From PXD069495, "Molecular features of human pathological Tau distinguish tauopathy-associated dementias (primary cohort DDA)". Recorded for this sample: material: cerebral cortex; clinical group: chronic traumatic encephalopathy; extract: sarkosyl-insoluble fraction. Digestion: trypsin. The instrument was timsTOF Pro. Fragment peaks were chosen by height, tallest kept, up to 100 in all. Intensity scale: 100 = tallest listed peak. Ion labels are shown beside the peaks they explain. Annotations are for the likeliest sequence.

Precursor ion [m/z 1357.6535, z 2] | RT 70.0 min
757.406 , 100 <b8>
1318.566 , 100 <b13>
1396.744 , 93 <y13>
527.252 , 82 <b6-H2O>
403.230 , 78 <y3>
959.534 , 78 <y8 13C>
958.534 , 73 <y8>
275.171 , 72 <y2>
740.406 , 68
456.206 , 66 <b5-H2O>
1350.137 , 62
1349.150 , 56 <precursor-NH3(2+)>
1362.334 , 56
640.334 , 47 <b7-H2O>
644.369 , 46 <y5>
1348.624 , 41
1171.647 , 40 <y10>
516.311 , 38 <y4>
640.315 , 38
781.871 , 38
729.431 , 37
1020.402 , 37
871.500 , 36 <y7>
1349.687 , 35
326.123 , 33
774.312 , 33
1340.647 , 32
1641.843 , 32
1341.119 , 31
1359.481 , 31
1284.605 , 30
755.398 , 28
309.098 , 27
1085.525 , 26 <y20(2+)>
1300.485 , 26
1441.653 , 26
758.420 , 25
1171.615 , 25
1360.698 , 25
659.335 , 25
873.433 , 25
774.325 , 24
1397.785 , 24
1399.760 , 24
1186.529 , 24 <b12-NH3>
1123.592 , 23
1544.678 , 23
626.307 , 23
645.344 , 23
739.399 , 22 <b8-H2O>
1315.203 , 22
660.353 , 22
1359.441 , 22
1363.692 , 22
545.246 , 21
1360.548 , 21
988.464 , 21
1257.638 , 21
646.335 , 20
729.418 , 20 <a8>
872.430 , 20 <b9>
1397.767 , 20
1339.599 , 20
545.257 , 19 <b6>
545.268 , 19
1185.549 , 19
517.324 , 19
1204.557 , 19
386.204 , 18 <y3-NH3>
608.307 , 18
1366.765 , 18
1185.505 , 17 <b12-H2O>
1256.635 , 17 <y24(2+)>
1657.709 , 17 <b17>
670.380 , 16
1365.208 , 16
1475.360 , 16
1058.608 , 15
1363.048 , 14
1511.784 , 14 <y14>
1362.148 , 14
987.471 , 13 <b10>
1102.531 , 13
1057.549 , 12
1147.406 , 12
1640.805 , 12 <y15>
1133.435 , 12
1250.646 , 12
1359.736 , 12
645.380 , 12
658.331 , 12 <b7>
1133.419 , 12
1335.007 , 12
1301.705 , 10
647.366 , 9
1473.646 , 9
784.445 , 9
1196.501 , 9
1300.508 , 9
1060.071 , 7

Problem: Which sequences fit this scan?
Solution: SN[Deamidated]GTIALVDDSEDPGANVSNIQLQQK
Est. probability: 0.95

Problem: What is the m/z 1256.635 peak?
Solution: The peak at m/z 1256.635 is the ion y24(2+), which here means the last 24 residues (GTIALVDDSEDPGANVSNIQLQQK), charge 2+.